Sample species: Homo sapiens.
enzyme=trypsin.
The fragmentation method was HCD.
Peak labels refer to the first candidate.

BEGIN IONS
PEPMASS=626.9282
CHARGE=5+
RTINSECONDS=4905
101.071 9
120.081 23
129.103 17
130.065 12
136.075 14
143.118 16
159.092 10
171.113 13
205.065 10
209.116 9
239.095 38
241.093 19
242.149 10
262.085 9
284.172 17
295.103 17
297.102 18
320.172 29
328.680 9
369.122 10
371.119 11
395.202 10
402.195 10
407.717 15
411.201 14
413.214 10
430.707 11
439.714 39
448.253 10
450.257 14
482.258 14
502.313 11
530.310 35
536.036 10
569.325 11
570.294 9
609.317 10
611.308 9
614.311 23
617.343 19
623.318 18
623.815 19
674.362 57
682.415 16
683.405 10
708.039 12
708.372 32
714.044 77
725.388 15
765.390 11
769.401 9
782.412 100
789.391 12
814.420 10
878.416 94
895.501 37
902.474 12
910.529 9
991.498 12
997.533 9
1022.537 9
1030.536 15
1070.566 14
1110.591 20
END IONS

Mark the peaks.
y2 +HK = 284.172, y3 +E = 413.214, y6 +VNV = 725.388, y7 +G = 782.412, y8 +L = 895.501, y8(2+) = 448.253, y10 +NT = 1110.591, y13(2+) +WIQ = 769.401, y18(2+) = 1070.566, y18(3+) = 714.044, b2 +RY = 320.172, b3(2+) +P = 209.116, b4 +L = 530.310, b5 +S = 617.343, b6 +G = 674.362, b7(2+) +M[+15.9949] = 411.201, b8 +G = 878.416, b8(2+) = 439.714, b9 +L = 991.498, y1-H2O = 129.103, y3-H2O = 395.202, y6-NH3 = 708.372, y7-NH3 = 765.390, y11-NH3(2+) = 611.308, b6-H2O(2+) = 328.680, b7-H2O(2+) = 402.195, b8-CH4SO = 814.420, b8-H2O(2+) = 430.707, a4 = 502.313, parent-H2O(5+) = 623.318, int(GL-CO) = 143.118, int(GL) = 171.113, int(GM[+15.9949]) = 205.065, int(IQ) = 242.149, int(GM[+15.9949]G) = 262.085, int(PTFKEW) = 789.391, Q immonium = 101.071, F immonium = 120.081, Y immonium = 136.075, W immonium = 159.092

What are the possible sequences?
RYPLSGM[+15.9949]GLPTFKEWIQNTLGVNVEHK
ID confidence: 99%

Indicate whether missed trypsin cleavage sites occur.
Uncut after R1 and K13; total 2.